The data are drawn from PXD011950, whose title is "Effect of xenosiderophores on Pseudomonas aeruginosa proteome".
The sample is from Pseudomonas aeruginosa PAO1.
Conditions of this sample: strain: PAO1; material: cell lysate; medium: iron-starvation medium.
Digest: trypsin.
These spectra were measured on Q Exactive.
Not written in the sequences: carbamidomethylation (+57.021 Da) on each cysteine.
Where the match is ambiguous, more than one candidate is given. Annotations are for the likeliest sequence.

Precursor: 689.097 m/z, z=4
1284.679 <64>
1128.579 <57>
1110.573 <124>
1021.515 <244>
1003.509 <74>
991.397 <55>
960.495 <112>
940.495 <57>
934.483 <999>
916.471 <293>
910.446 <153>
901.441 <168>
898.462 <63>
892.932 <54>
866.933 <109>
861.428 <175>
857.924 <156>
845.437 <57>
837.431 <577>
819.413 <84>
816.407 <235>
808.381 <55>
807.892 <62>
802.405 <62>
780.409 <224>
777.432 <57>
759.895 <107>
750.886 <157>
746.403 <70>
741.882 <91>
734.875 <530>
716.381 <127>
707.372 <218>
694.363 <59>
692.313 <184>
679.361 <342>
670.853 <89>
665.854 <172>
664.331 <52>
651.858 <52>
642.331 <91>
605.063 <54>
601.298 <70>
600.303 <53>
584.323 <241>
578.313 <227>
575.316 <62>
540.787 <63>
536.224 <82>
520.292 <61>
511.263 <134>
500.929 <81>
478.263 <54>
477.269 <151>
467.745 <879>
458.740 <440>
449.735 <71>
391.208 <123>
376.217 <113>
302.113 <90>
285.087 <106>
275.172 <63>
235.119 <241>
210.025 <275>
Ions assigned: 275.172: y2 | 376.217: y3 | 477.269: y4 | 578.313: y5 | 679.361: y6 | 780.409: y7 | 837.431: y8 | 934.483: y9 | 467.745: y9++ | 1021.515: y10 | 511.263: y10++ | 302.113: b2 | 536.224: b4 | 692.313: b6 | 642.331: b11++ | 734.875: b13++ | 816.407: b14++ | 866.933: b15++ | 910.446: b16++ | 819.413: y8-H2O | 916.471: y9-H2O | 458.740: y9-H2O++ | 1003.509: y10-H2O | 807.892: b14-NH3++ | 857.924: b15-H2O++ | 901.441: b16-H2O++ | 235.119: internal PH | 391.208: internal PHGV
Peptide: WDPHGVPRPQIGQYTSPGTTTTTQK (firm)
Modified residues: none
Calculated monoisotopic mass: 2752.3569 Da
Share of listed intensity explained: 68%
Backbone bonds with an ion: 15 of 24
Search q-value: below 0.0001
From protein: Fe(3+)-pyochelin receptor (fptA, P42512)
Location: 413-437
Measured neutral mass: 2752.359 Da
Stretches of unproven order: W1-D2, P3-H4, G5-V6, P7-I11, G12-Q13, Q24-K25